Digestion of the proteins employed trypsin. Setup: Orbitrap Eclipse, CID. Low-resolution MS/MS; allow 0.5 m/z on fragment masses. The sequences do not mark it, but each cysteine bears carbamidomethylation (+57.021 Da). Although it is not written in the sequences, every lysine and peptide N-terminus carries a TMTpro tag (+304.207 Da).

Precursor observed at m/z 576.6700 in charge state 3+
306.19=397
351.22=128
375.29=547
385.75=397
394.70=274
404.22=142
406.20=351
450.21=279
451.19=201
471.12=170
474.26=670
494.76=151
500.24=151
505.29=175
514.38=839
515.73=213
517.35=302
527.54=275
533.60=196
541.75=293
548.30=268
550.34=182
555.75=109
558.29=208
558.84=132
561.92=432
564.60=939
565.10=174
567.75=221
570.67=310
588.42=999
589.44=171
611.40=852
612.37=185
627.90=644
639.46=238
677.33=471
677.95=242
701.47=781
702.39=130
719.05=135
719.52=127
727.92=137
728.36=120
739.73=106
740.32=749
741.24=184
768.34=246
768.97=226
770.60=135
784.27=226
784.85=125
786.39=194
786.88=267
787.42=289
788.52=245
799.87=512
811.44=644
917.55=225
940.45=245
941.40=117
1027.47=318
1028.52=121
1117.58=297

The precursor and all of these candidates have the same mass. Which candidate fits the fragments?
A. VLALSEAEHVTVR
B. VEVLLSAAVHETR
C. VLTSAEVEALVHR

Candidate A: VLALSEAEHVTVR.

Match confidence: 0.99
Peak labels: 306.19: y5^2 | 375.29: y3 | 404.22: b1 | 406.20: y7^2 | 474.26: y4 | 494.76: b7^2 | 514.38: y9^2 | 517.35: b2 | 550.34: b8-H2O^2 | 588.42: b3 | 589.44: b3 iso1 | 611.40: y5 | 612.37: y5 iso1 | 627.90: b9^2 | 677.33: b10^2 | 701.47: b4 | 702.39: b4 iso1 | 719.05: b11-H2O^2 | 727.92: b11^2 | 740.32: y6 | 741.24: y6 iso1 | 811.44: y7 | 917.55: b6 | 940.45: y8 | 941.40: y8 iso1 | 1027.47: y9 | 1028.52: y9 iso1 | 1117.58: b8